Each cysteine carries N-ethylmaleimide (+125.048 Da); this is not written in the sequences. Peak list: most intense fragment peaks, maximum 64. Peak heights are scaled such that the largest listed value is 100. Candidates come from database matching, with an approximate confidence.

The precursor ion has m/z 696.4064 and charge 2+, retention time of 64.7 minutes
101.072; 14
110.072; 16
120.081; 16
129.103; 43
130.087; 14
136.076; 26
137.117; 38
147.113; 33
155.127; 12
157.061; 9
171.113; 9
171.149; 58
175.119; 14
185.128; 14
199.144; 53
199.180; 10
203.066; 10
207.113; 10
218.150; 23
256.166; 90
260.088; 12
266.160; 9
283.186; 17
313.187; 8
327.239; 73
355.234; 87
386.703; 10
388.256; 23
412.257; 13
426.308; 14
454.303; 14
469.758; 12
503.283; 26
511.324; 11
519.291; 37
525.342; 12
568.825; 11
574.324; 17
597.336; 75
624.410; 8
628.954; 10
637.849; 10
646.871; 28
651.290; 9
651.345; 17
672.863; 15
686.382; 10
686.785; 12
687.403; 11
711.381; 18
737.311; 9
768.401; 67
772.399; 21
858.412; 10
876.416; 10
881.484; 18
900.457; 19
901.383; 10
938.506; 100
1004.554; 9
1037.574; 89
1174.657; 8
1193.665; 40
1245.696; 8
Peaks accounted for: 110.07 H immonium; 129.10 y1-H2O; 130.09 y1-NH3; 147.11 y1; 171.11 int. GI; 171.15 a2; 185.13 int. IA; 199.14 b2; 218.15 y2; 256.17 b3; 313.19 int. GVVG; 327.24 a4; 355.23 b4; 388.26 y4; 426.31 a5; 454.30 b5; 469.76 y10++; 503.28 y5; 511.32 b6; 519.29 y11++; 568.83 y12++; 574.32 y6; 597.34 y13++; 624.41 b7; 646.87 y14++; 687.40 parent-H2O++; 711.38 y7; 768.40 y8; 881.48 y9; 938.51 y10; 1004.55 b11; 1037.57 y11; 1174.66 b13; 1193.67 y13; 1245.70 b14
Candidate sequences:
  VVGVVGIGHAN(+0.98)GIAK - confident
Mods: deamidation on N11
Precursor error: +3.6 ppm
Bond coverage: 13 of 14
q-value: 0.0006
Organism: Drosophila melanogaster
Neutral mass: 1390.798 Da
Order not fixed by the main ion series: G12-I13

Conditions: organism=Drosophila melanogaster. The proteins were cleaved with trypsin. Acquired on Q Exactive Plus with HCD.